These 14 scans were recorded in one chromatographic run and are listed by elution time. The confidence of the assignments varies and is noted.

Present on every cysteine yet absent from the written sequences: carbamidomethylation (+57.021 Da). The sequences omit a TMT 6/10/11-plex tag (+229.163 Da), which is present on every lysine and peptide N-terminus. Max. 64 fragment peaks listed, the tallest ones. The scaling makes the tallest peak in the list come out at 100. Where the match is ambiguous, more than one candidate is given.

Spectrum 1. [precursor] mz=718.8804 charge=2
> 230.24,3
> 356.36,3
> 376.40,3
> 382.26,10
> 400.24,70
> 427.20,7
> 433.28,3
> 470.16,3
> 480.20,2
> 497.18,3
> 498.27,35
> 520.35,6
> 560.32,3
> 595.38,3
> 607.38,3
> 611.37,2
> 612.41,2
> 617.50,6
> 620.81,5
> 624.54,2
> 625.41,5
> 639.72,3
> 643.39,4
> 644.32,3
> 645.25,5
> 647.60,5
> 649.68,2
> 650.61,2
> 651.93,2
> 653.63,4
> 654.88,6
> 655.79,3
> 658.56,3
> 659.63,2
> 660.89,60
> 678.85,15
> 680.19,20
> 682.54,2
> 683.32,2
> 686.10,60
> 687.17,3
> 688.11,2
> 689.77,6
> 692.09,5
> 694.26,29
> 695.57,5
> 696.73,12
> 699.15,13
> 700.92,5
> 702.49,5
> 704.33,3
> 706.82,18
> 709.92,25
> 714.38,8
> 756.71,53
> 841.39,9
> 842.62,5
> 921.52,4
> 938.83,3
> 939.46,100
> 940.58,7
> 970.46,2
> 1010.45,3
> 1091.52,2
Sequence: ST(+79.97)PQPPSGK
Estimated probability: 0.65
Runners-up: S(+79.97)TPQPPSGK (confidence 0.35)
Localization is not certain.
Taxon: Homo sapiens; Precursor neutral mass: 1435.746 Da
Ions assigned (first sequence): 376.40 y1+, 400.24 b2-H3PO4+, 433.28 y2+, 480.20 b2-H2O+, 497.18 b3-H3PO4+, 498.27 b2+, 520.35 y3+, 595.38 b3+, 617.50 y4+, 625.41 b4-H3PO4+, 709.92 prec-H2O++, 714.38 y5+, 921.52 y7-H2O+, 939.46 y7+, 940.58 y7+ M+1

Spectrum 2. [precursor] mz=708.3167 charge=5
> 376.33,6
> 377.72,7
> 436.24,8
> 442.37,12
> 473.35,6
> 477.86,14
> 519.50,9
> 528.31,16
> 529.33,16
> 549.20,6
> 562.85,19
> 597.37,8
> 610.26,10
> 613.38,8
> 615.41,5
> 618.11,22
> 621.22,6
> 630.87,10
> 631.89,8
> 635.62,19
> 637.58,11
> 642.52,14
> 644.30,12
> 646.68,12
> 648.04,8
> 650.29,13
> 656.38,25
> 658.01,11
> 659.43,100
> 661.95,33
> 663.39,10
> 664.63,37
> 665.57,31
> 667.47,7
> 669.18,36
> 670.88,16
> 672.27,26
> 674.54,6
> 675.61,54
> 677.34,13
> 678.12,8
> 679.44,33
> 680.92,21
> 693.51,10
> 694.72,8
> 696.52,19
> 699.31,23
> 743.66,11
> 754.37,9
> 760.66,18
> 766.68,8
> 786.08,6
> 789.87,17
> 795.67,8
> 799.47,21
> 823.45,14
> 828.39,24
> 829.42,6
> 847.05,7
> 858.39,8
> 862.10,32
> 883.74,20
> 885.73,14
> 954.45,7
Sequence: VAEPGAEATSSTGEES(+79.97)GS(+79.97)EHPPAVPM(+15.99)HNK
Estimated probability: 0.20
Runners-up: VAEPGAEATS(+79.97)S(+79.97)TGEESGSEHPPAVPM(+15.99)HNK (confidence 0.15); VAEPGAEATS(+79.97)STGEES(+79.97)GSEHPPAVPM(+15.99)HNK (confidence 0.10); VAEPGAEATSS(+79.97)TGEES(+79.97)GSEHPPAVPM(+15.99)HNK (confidence 0.05)
Localization is not certain.
Precursor neutral mass: 3536.547 Da
Ions assigned (first sequence): 376.33 y1+, 473.35 y2-NH3+, 529.33 b3+, 754.37 b6+, 786.08 y12-H3PO4++, 823.45 b15++, 862.10 y21+++, 954.45 b8+

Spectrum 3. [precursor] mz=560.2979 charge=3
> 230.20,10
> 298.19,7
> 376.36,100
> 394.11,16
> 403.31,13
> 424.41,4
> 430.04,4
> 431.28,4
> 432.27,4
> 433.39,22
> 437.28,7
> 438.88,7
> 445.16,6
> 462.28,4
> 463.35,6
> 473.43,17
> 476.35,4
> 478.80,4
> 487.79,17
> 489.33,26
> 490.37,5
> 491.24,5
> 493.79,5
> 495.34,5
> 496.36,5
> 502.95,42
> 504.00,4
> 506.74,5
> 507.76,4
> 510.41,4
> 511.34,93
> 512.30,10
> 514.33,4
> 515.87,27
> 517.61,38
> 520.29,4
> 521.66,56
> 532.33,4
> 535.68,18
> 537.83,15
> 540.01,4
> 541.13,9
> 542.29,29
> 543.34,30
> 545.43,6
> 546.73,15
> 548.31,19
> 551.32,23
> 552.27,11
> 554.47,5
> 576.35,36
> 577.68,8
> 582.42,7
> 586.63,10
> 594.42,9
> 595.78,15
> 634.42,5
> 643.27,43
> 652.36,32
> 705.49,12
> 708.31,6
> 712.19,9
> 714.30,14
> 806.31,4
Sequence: GPPTGS(+79.97)PAESIK
Estimated probability: 0.95
Runners-up: GPPT(+79.97)GSPAESIK (confidence 0.05)
Localization is not certain.
Formula: C65[13C]8H122N15[15N]2O25P; Intensity explained: 38%; Taxon: Homo sapiens; Precursor neutral mass: 1677.872 Da; Order not fixed by the main ion series: G1-T4, G5-S6, P7-A8
Ions assigned (first sequence): 376.36 y1+, 403.31 b7-H3PO4++, 437.28 y6++, 438.88 b8-H3PO4++, 463.35 b3-H2O+, 487.79 b8++, 489.33 y2+, 490.37 y2+ M+1, 543.34 b9-H2O++, 546.73 b10-H3PO4++, 576.35 y3+, 582.42 b4+, 595.78 b10++, 643.27 b11-H2O++, 652.36 b11++, 705.49 y4+, 708.31 b6-H3PO4+, 806.31 b6+

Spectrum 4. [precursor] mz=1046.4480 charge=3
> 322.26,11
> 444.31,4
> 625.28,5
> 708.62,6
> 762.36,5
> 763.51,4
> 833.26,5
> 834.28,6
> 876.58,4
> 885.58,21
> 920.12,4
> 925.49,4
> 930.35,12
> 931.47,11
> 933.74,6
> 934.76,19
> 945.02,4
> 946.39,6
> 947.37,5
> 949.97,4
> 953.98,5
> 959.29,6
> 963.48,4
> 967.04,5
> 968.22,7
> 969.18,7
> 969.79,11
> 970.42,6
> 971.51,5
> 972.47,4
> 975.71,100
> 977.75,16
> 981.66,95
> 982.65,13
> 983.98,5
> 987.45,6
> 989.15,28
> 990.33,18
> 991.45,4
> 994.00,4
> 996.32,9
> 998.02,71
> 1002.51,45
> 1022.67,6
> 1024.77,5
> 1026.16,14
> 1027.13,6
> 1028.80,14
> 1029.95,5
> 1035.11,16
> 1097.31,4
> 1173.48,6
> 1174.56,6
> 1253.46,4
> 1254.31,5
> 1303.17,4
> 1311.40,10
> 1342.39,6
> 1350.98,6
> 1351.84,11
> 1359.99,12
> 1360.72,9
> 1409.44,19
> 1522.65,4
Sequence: VDSSTNSS(+79.97)PSPQQSESLS(+79.97)PAHTSDFR
Estimated probability: 0.35
Runners-up: VDSSTNSSPS(+79.97)PQQSESLS(+79.97)PAHTSDFR (confidence 0.20); VDSS(+79.97)TNSSPSPQQSESLS(+79.97)PAHTSDFR (confidence 0.05); VDS(+79.97)STNSSPSPQQSESLS(+79.97)PAHTSDFR (confidence 0.05)
Localization is not certain.
Precursor neutral mass: 3136.322 Da
Ions assigned (first sequence): 322.26 y2+, 444.31 b2+, 625.28 y5+, 708.62 y13-H3PO4++, 762.36 y6+, 885.58 y15++, 930.35 y8+, 977.75 y17++, 1026.16 y18++, 1097.31 y9+, 1173.48 b10-H3PO4+, 1174.56 b10-H3PO4+ M+1, 1253.46 b10-H2O+, 1350.98 b23++, 1359.99 b24-H3PO4++, 1409.44 y12-NH3+

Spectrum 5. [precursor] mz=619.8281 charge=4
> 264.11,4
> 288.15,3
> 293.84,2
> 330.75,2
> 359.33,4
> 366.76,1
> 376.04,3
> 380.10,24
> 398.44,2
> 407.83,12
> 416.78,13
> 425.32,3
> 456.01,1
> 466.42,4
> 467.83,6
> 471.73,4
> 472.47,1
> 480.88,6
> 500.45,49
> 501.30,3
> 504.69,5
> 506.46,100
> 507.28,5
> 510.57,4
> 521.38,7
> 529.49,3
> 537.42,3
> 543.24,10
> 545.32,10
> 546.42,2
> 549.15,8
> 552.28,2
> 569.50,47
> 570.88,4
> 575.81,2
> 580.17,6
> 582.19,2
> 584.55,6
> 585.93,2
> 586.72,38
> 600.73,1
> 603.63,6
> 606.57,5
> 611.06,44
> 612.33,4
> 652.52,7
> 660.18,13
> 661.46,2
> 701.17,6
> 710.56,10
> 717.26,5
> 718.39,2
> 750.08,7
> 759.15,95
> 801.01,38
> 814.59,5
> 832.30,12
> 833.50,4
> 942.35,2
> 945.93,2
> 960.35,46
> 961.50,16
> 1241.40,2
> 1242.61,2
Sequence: EGEDGDQPTT(+79.97)PPKPLK
Estimated probability: 0.80
Runners-up: EGEDGDQPT(+79.97)TPPKPLK (confidence 0.15)
Localization is not certain.
Taxon: Homo sapiens; Precursor neutral mass: 2475.283 Da
Ions assigned (first sequence): 293.84 y3++, 376.04 y1+, 416.78 b6++, 506.46 y9+++, 545.32 b3+, 546.42 b3+ M+1, 549.15 y10+++, 569.50 y6++, 570.88 b9-H2O++, 611.06 y7-H3PO4++, 660.18 b4+, 710.56 y8++, 717.26 b5+, 718.39 b5+ M+1, 759.15 y9++, 832.30 b6+, 960.35 b7+, 961.50 b7+ M+1, 1241.40 b10-H3PO4+

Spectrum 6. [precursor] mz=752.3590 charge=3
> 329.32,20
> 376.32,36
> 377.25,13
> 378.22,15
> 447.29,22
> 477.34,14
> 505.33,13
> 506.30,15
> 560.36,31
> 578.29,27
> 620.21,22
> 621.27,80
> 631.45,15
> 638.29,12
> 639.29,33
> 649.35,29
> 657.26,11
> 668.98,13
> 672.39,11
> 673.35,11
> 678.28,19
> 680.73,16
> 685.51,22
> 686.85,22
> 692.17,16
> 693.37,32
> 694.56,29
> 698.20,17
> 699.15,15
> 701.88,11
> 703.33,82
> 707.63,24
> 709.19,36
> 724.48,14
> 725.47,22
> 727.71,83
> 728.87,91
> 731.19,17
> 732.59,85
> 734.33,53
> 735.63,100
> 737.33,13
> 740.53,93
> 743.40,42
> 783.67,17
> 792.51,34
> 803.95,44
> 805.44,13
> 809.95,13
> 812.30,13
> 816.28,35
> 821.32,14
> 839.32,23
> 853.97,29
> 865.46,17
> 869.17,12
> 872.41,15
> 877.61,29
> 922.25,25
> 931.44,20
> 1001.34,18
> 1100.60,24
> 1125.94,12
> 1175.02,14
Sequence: DSMS(+79.97)AAEVGTGQYATTK
Estimated probability: 0.55
Runners-up: DS(+79.97)MSAAEVGTGQYATTK (confidence 0.45)
Localization is not certain.
Precursor neutral mass: 2254.055 Da
Ions assigned (first sequence): 376.32 y1+, 377.25 y1+ M+1, 477.34 y2+, 578.29 y3+ or y9++, 631.45 y4-H2O+, 649.35 y4+, 703.33 b5-H3PO4+, 727.71 y12++, 803.95 b13++, 812.30 y5+, 839.32 b14++, 872.41 b6+, 1001.34 b7+, 1100.60 b8+

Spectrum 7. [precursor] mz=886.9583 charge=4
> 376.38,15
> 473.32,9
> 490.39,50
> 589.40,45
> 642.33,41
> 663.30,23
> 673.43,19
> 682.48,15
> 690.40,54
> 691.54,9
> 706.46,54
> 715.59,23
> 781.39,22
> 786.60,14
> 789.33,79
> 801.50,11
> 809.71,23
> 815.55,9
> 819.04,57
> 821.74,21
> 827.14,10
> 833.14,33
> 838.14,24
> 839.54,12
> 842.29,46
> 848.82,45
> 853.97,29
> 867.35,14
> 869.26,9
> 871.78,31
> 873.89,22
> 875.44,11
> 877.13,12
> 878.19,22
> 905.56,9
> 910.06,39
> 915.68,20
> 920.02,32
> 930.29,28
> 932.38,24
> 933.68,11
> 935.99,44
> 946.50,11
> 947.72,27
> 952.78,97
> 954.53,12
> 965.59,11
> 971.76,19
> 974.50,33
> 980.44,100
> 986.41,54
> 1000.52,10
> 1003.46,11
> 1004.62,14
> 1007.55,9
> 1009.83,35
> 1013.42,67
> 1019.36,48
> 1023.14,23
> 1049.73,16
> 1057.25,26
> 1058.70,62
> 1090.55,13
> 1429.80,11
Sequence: QQSS(+79.97)PLVNKEEEHAPELSANQTVNK
Estimated probability: 0.75
Runners-up: QQS(+79.97)SPLVNKEEEHAPELSANQTVNK (confidence 0.25)
Localization is not certain.
Taxon: Homo sapiens; Precursor neutral mass: 3543.804 Da
Ions assigned (first sequence): 376.38 y1+, 473.32 y2-NH3+, 490.39 y2+, 589.40 y3+, 642.33 b4-H3PO4+, 673.43 y4-NH3+ or b14-H3PO4+++, 682.48 b13+++, 690.40 y4+, 691.54 y4+ M+1, 715.59 y11++, 801.50 y5-NH3+, 833.14 y18+++, 905.56 b12-H3PO4++, 910.06 b20+++, 920.02 b21-H3PO4+++, 932.38 y6+ or b6-H2O+, 935.99 y21+++, 952.78 b21+++, 954.53 b12++, 974.50 b13-H3PO4++, 986.41 b22+++, 1003.46 y7+, 1009.83 b14-H3PO4++, 1013.42 y16++, 1019.36 b23+++, 1023.14 b13++, 1049.73 b7+ or b14-H2O++, 1058.70 b14++, 1090.55 y8+, 1429.80 y11+

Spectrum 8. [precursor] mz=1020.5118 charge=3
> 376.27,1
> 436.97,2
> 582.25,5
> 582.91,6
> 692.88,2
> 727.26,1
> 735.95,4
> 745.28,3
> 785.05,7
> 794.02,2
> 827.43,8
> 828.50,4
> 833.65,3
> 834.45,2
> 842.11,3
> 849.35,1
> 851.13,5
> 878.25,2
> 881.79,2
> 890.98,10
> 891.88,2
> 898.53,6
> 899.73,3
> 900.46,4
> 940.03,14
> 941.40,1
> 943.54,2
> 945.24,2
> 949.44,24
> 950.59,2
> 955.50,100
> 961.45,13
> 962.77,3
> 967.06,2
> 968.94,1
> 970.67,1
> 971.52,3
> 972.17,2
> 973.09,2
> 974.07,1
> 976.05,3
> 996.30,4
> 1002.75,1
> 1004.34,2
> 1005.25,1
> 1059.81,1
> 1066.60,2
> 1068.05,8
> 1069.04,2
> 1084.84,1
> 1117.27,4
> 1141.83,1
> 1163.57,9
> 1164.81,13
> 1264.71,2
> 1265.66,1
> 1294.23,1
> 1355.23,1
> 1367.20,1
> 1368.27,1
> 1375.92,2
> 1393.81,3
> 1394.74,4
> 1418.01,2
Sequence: KRES(+79.97)ESES(+79.97)DETPPAAPQLIK
Estimated probability: 0.45
Runners-up: KRESES(+79.97)ES(+79.97)DETPPAAPQLIK (confidence 0.35); KRES(+79.97)ES(+79.97)ESDETPPAAPQLIK (confidence 0.10)
Localization is not certain.
Taxon: Homo sapiens; Precursor neutral mass: 3058.514 Da
Ions assigned (first sequence): 582.25 y9++, 785.05 b9-H3PO4++, 827.43 y5+, 828.50 y5+ M+1, 940.03 b11-H2O++, 1068.05 b15-H3PO4++, 1117.27 b15++, 1163.57 y9+, 1393.81 y11+

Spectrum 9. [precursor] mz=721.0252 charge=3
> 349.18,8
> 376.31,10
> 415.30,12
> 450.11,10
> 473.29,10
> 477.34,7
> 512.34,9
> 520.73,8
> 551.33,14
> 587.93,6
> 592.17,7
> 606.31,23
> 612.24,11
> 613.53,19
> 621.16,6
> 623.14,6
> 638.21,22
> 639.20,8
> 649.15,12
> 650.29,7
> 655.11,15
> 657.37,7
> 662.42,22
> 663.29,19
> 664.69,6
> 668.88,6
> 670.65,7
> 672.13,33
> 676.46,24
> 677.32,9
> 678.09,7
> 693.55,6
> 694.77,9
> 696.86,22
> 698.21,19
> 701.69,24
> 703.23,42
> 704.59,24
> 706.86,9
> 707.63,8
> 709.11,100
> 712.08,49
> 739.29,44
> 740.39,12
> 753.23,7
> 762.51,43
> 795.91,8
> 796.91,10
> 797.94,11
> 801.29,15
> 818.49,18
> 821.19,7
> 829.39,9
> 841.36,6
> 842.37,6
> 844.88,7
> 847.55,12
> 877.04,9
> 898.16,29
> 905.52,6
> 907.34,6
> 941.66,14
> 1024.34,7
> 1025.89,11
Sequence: VALVNDS(+79.97)LSDVTSTTSSR
Estimated probability: 0.80
Runners-up: VALVNDSLS(+79.97)DVTSTTSSR (confidence 0.20)
Localization is not certain.
Taxon: Homo sapiens; Precursor neutral mass: 2160.054 Da
Ions assigned (first sequence): 349.18 y3+, 450.11 y4+, 477.34 y9++, 520.73 y10++, 551.33 y5+, 612.24 b4+, 613.53 b10-H3PO4++, 621.16 y6-NH3+, 638.21 y6+, 639.20 y6+ M+1, 662.42 b10++, 712.08 b11++, 739.29 y7+, 740.39 y7+ M+1, 762.51 b12++, 796.91 b13-H2O++, 841.36 b6+, 847.55 b14-H2O++

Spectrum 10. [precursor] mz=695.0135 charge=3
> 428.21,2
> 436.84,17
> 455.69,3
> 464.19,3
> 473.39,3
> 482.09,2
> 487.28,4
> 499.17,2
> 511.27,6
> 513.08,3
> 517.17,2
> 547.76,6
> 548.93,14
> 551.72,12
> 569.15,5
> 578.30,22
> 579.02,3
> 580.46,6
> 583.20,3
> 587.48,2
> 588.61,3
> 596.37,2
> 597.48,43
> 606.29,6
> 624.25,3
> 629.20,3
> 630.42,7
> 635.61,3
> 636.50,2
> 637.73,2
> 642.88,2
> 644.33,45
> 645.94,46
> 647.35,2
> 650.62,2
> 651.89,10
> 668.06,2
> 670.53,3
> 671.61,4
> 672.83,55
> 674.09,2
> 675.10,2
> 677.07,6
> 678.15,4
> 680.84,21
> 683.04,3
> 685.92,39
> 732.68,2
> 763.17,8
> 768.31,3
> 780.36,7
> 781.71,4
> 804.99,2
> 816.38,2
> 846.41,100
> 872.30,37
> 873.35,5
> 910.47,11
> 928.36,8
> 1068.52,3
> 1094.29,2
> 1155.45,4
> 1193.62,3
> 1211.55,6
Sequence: SS(+79.97)PLSFPSVPQEETLR
Estimated probability: 0.80
Runners-up: S(+79.97)SPLSFPSVPQEETLR (confidence 0.05)
Localization is not certain.
Taxon: Homo sapiens; Precursor neutral mass: 2082.019 Da
Ions assigned (first sequence): 436.84 y7++, 578.30 y10++, 596.37 b4-H3PO4+, 597.48 b9-H2O++, 645.94 b10-H2O++, 647.35 y5+, 651.89 y11++, 763.17 b5-H2O+, 872.30 y7+, 873.35 y7+ M+1, 910.47 b6-H2O+, 928.36 b6+, 1155.45 y10+, 1211.55 b9+

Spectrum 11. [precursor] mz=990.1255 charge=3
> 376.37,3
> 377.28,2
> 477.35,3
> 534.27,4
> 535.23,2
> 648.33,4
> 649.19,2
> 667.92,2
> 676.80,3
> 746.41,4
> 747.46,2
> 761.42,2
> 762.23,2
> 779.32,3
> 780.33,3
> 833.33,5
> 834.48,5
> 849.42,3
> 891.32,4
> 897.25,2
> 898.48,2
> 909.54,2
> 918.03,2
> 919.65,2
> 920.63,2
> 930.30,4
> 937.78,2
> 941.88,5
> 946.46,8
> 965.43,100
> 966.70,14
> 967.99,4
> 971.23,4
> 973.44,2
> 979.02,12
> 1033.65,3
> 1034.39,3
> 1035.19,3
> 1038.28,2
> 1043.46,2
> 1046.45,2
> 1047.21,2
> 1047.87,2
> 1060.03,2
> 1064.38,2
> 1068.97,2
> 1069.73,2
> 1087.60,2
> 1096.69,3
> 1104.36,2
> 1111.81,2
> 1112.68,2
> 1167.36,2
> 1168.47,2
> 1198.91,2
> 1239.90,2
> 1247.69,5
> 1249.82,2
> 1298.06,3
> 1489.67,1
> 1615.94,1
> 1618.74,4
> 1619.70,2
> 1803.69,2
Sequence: LQQFSPLS(+79.97)DYEGQEEEMNGTK
Estimated probability: 0.75
Runners-up: LQQFSPLSDY(+79.97)EGQEEEMNGTK (confidence 0.10)
Localization is not certain.
Taxon: Homo sapiens; Precursor neutral mass: 2967.355 Da
Ions assigned (first sequence): 376.37 y1+, 477.35 y2+, 534.27 y3+, 535.23 y3+ M+1, 648.33 y4+, 746.41 b4+, 747.46 b4+ M+1, 779.32 y5+, 833.33 b5+, 891.32 y6-NH3+, 930.30 b6+, 966.70 b14++, 971.23 y15-H3PO4++

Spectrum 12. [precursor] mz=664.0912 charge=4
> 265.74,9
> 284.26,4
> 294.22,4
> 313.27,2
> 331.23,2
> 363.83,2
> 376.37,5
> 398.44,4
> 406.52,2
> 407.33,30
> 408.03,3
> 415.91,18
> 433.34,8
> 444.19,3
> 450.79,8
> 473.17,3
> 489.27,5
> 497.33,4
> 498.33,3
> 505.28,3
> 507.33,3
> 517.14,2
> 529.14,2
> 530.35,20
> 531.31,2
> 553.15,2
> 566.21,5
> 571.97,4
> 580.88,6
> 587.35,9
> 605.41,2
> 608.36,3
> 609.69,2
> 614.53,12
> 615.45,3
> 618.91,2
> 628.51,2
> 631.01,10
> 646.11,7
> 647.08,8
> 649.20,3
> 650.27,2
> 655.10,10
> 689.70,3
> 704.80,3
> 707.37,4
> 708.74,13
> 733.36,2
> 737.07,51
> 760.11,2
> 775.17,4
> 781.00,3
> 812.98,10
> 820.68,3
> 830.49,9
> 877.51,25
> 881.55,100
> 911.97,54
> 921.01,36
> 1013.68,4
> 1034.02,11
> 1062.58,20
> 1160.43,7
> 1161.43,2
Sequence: NSLESIS(+79.97)SIDRELSPEGPGK
Estimated probability: 0.35
Runners-up: NSLESISS(+79.97)IDRELSPEGPGK (confidence 0.25); NS(+79.97)LESISSIDRELSPEGPGK (confidence 0.15); NSLES(+79.97)ISSIDRELSPEGPGK (confidence 0.15)
Localization is not certain.
Taxon: Homo sapiens; Precursor neutral mass: 2652.336 Da
Ions assigned (first sequence): 265.74 y3++, 294.22 y4++, 376.37 y1+, 407.33 y6++, 433.34 y2+, 450.79 y7++, 507.33 y8++, 530.35 y3+, 531.31 y3+ M+1, 587.35 y4+, 877.51 b13++, 911.97 b14-H2O++, 921.01 b14++, 1034.02 b16++

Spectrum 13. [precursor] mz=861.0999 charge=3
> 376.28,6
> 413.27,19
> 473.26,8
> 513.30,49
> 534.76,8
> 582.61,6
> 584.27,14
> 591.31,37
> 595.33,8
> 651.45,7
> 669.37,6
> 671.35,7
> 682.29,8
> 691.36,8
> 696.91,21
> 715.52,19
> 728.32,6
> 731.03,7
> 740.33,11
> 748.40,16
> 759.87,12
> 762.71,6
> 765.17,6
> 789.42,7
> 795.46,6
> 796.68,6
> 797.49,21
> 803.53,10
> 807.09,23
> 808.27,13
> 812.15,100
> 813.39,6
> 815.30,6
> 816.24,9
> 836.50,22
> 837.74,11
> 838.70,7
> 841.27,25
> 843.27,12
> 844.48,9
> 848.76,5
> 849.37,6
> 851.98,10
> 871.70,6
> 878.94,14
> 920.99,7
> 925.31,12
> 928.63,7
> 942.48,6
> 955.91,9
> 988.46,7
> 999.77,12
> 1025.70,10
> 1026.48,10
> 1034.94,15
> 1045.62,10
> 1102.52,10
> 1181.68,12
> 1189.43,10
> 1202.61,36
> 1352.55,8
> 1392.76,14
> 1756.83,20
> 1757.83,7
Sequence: ENLELNGS(+79.97)ILSGGYPGSAPLQR
Estimated probability: 0.99
Formula: C106[13C]4H179N29[15N]O39P; Intensity explained: 47%; Taxon: Homo sapiens; Precursor neutral mass: 2580.278 Da; Order not fixed by the main ion series: E1-N2, L3-E4, L5-N6, G7-L10, P19-R22
Ions assigned: 413.27 y8++, 473.26 b2+, 513.30 y4+, 584.27 y5+, 591.31 b9-H3PO4++, 595.33 y12++, 671.35 y6+, 691.36 b11-H3PO4++, 696.91 b10++, 715.52 b4+, 728.32 y7+, 740.33 b11++, 748.40 b13-H3PO4++, 759.87 b12-H2O++, 797.49 b13++, 878.94 b14++ or b15-H3PO4++, 942.48 b6+, 955.91 b16++, 988.46 y9+, 999.77 b17++ or b7+, 1034.94 b18++ or b19-H3PO4++, 1045.62 y10+, 1102.52 y11+, 1181.68 b9-H3PO4+, 1189.43 y12+, 1392.76 b10+, 1756.83 b14+, 1757.83 b14+ M+1

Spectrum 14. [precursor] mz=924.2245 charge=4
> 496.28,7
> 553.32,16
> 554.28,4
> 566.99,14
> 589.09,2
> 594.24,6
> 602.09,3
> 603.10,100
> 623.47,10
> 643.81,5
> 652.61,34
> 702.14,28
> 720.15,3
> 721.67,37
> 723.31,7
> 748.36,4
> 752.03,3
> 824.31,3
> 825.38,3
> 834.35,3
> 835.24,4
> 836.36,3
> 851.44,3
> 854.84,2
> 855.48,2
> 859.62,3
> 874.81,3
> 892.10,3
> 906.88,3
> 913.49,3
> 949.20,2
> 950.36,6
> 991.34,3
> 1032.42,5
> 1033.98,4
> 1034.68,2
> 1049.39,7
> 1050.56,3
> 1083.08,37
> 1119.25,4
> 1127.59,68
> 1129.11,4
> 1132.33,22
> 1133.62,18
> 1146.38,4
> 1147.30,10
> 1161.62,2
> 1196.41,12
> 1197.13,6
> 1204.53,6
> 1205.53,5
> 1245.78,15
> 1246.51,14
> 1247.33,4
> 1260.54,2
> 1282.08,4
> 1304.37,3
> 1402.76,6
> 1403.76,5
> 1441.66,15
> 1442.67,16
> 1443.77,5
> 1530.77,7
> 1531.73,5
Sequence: ATM(+15.99)AQNENVVVQPVVAENIPVIPLSDS(+79.97)PPPSR
Estimated probability: 0.85
Formula: C155[13C]4H263N41[15N]O54PS; Intensity explained: 71%; Taxon: Homo sapiens; Precursor neutral mass: 3692.869 Da; Order not fixed by the main ion series: A1-Q5, N6-V9, P13-I19, P20-V21, P23-S25, D26-S27, P28-R32
Ions assigned: 553.32 y5+, 554.28 y5+ M+1, 566.99 y10++, 603.10 b9++, 623.47 y11++, 652.61 b10++, 702.14 b11++, 721.67 y13++, 748.36 b5+, 824.31 y8-H3PO4+, 835.24 y7+, 836.36 y7+ M+1, 1127.59 b19++, 1132.33 y10+, 1147.30 y22-H3PO4++, 1196.41 y22++, 1204.53 b9+, 1205.53 b9+ M+1, 1245.78 y23++, 1246.51 y24-H3PO4++ or y12-H3PO4+, 1402.76 b11+, 1403.76 b11+ M+1, 1441.66 y13+, 1442.67 y13+ M+1, 1530.77 b12+, 1531.73 b12+ M+1

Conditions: The sample comes from Homo sapiens. Recorded for this sample: strain: HEK293T; material: cells; extract: phosphopeptide enrichment (Fe-NTA); fraction: 5. The sample was digested using trypsin. MS2 spectra: CID, acquired on Orbitrap Fusion Lumos. Fragment masses are of low resolution, good to about 0.5 m/z.